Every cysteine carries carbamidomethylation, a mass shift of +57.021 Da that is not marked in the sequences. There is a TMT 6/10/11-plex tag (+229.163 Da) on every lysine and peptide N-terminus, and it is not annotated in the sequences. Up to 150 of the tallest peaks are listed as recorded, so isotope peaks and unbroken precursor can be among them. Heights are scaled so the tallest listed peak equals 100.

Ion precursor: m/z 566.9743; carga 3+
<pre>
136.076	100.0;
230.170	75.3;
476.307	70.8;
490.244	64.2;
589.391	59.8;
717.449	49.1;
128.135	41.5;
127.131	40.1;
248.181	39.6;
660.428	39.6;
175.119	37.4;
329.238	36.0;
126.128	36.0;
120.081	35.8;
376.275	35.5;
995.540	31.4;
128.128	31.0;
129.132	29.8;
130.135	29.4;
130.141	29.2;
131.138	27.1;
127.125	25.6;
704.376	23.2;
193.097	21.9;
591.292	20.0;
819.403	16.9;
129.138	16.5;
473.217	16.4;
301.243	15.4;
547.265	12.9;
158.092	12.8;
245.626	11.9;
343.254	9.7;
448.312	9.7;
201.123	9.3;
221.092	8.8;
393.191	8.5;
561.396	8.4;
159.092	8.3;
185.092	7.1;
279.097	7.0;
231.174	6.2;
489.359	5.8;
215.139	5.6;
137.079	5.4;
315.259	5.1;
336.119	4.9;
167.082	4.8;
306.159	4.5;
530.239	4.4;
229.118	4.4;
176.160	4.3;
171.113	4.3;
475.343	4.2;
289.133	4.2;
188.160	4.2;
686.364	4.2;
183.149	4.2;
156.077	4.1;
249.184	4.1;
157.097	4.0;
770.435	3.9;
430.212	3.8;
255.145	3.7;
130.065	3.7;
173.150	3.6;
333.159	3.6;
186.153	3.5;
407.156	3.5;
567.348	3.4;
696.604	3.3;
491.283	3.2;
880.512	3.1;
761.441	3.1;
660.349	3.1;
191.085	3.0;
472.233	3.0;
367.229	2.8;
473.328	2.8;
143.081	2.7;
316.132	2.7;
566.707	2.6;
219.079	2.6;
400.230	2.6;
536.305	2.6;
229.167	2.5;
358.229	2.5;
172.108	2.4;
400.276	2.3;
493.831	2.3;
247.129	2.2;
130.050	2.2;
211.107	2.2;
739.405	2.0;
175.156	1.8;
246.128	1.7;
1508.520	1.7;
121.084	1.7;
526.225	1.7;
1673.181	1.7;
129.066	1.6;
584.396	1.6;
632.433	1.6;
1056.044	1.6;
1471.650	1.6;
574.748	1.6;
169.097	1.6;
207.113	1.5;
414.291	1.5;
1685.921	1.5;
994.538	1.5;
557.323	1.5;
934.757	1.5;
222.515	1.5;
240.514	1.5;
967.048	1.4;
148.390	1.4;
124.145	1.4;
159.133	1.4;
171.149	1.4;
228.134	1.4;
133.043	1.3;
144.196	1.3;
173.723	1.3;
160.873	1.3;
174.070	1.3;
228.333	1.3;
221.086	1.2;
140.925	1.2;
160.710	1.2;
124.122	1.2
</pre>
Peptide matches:
1. VFLAGYDLTPSMR - 99%
Modified residues: only the fixed ones
Calculated monoisotopic mass: 1697.9014 Da
Mass error: -0.2 ppm
Share of listed intensity explained: 81%
Backbone bonds with an ion: 12 of 12
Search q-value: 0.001
Neutral mass: 1697.901 Da
Order not fixed by the main ion series: none
Peaks accounted for: 175.119 y1, 306.159 y2, 393.191 y3, 490.244 y4, 245.626 y4++, 591.292 y5, 704.376 y6, 819.403 y7, 329.238 b1, 476.307 b2, 589.391 b3, 660.428 b4, 717.449 b5, 880.512 b6, 995.540 b7, 158.092 y1-NH3, 289.133 y2-NH3, 472.233 y4-H2O, 473.217 y4-NH3, 686.364 y6-H2O, 301.243 a1, 448.312 a2, 561.396 a3, 632.433 a4, 129.066 internal AG, 157.097 internal PS-CO, 167.082 internal PS-H2O, 185.092 internal PS, 191.085 internal SM-CO, 193.097 internal GY-CO, 201.123 internal DL-CO, 215.139 internal LT, 219.079 internal SM, 221.092 internal GY, 229.118 internal DL, 279.097 internal YD, 316.132 internal PSM, 336.119 internal GYD, 407.156 internal AGYD, 120.081 imm F, 136.076 imm Y, 230.170 cleaved tag, 126.128 reporter ion, 127.125 reporter ion, 127.131 reporter ion, 128.128 reporter ion, 128.135 reporter ion, 129.132 reporter ion, 129.138 reporter ion, 130.135 reporter ion, 130.141 reporter ion, 131.138 reporter ion, 121.084 imm F isotope, 137.079 imm Y isotope, 231.174 cleaved tag isotope, 246.128 y4++ isotope

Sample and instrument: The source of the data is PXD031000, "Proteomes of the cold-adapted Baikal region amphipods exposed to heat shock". Digestion enzyme: trypsin. The mass spectrometer was Q Exactive. The peak lists were processed by MaxQuant, which moves fragments of known charge to their 1+ m/z.